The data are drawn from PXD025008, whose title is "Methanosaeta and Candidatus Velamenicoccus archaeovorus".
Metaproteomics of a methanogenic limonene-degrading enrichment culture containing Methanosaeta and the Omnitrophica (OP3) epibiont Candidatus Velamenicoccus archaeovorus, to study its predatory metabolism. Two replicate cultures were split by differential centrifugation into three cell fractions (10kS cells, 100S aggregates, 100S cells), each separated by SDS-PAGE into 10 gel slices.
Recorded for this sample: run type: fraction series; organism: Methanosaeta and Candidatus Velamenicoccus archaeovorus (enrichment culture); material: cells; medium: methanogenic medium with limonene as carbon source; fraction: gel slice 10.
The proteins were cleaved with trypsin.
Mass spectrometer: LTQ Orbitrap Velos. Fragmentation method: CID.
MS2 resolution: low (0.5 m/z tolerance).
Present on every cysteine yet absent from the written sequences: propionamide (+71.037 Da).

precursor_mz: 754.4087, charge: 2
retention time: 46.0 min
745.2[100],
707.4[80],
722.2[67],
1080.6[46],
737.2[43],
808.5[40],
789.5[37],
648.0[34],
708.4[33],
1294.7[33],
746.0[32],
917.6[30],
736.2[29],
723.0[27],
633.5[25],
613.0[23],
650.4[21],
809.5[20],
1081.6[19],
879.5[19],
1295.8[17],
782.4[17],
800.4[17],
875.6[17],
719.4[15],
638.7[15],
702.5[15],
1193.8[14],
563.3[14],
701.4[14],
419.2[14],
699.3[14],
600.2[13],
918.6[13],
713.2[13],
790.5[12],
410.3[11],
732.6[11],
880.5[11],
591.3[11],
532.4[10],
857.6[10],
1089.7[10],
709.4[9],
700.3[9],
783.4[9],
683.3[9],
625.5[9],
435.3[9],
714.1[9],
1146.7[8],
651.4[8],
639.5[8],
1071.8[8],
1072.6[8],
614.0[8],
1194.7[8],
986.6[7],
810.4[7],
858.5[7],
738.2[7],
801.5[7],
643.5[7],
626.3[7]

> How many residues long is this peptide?
It has 15 residues.

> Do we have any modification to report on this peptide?
The answer is no.

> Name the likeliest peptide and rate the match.
NVTLYQGVTLGGTGK, probability 0.99

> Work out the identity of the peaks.
410.3 b4-H2O+, 419.2 y5+, 532.4 y6+, 563.3 a5+, 591.3 b5+, 633.5 y7+, 648.0 y13++, 701.4 b6-H2O+, 702.5 b6-NH3+, 719.4 b6+, 732.6 y8+, 745.2 parent-H2O++, 789.5 y9+, 790.5 y9+ 13C, 857.6 b8-H2O+, 875.6 b8+, 917.6 y10+, 918.6 y10+ 13C, 1080.6 y11+, 1081.6 y11+ 13C, 1089.7 b10+, 1146.7 b11+, 1193.8 y12+, 1194.7 y12+ 13C, 1294.7 y13+, 1295.8 y13+ 13C